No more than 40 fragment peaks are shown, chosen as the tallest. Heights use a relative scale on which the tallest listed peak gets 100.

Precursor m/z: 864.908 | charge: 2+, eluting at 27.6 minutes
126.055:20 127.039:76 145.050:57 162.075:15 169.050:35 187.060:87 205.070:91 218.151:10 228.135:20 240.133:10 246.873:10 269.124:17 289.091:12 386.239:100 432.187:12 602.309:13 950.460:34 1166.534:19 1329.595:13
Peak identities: 218.151 = y2, 386.239 = y4, 602.309 = y6, 950.460 = y10, 1166.534 = y12, 1329.595 = y13, 228.135 = b3, 240.133 = int(PAA)
Suggested sequence: IGGATYSEGGFSSEPAAK
Posterior probability: 90%
Calculated monoisotopic mass: 1727.8002 Da; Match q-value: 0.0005; Observed mass: 1727.801 Da; Peptide ends: one end was not made by the enzyme; Residues whose order the peaks leave open: I1-G3, A4-T5, S7-E8, G9-S12, S13-E14, P15-A16, A17-K18

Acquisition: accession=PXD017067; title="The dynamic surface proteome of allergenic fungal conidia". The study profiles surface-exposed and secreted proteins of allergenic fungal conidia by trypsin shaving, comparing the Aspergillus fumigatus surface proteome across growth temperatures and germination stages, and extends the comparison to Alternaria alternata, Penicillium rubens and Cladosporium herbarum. Experimental condition: material: resting conidia. Protease: trypsin. Instrument used: Q Exactive.